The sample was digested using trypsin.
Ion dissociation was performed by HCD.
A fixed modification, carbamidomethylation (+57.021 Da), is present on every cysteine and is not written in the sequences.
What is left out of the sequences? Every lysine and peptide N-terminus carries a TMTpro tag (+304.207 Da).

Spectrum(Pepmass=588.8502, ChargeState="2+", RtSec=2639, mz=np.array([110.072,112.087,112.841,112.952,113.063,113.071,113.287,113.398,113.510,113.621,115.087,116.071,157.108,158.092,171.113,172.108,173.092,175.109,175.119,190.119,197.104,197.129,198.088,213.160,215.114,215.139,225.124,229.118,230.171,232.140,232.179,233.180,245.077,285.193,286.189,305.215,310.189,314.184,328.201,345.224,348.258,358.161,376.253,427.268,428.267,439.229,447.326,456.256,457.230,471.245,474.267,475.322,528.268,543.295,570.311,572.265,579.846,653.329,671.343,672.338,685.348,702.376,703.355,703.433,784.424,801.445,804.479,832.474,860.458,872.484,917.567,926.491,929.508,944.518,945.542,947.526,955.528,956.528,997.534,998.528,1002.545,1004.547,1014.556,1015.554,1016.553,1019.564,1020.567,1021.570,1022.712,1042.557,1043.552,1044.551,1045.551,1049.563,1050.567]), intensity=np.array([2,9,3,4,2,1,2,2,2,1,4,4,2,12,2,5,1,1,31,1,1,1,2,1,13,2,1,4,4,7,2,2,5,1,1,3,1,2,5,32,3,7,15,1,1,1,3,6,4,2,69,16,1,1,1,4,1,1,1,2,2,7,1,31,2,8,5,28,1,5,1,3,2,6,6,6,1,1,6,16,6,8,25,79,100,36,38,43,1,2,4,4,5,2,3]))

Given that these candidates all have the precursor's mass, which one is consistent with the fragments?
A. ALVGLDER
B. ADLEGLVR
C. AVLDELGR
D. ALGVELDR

Option C. Count of matched b and y ions: 3 for A, 3 for B, 10 for C and 3 for D.

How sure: 0.99
Fragment assignments: Imm-R-NH3 (112.087) | y1-H2O+ (157.108) | y1-NH3+ (158.092) | y1+ (175.119) | y2-NH3+ (215.114) | y2+ (232.140) | cleaved tag (305.215) | y3-NH3+ (328.201) | y3+ (345.224) | a1+ (348.258) | int(LDE) (358.161) | b1+ (376.253) | a2+ (447.326) | y4-H2O+ (456.256) | int(VLDE) (457.230) | int(LDEL) (471.245) | y4+ (474.267) | b2+ (475.322) | y5-NH3+ (572.265) | precursor-H2O++ (579.846) | y6-NH3+ (685.348) | y6+ (702.376) | b4+ (703.433) | y7-NH3+ (784.424) | y7+ (801.445) | a5+ (804.479) | b5+ (832.474)